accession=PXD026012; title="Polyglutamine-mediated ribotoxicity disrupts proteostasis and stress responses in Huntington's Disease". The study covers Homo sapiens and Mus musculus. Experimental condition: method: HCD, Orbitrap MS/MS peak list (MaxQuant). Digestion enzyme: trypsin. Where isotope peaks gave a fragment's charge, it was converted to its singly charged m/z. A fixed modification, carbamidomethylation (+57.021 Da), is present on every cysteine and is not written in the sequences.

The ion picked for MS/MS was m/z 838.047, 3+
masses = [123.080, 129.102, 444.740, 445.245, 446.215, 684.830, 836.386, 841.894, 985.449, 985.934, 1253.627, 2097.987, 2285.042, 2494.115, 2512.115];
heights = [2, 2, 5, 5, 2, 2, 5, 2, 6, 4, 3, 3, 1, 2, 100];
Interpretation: [Acetyl]-ADADKSEAAAGDDGSQQQPAEPRR
Chance of being right: 60%
Runners-up: none close
Marked peaks:
mz,ion
684.830,y12++
841.894,y16++
985.449,y19++
1253.627,y11
2097.987,y20
2512.115,precursor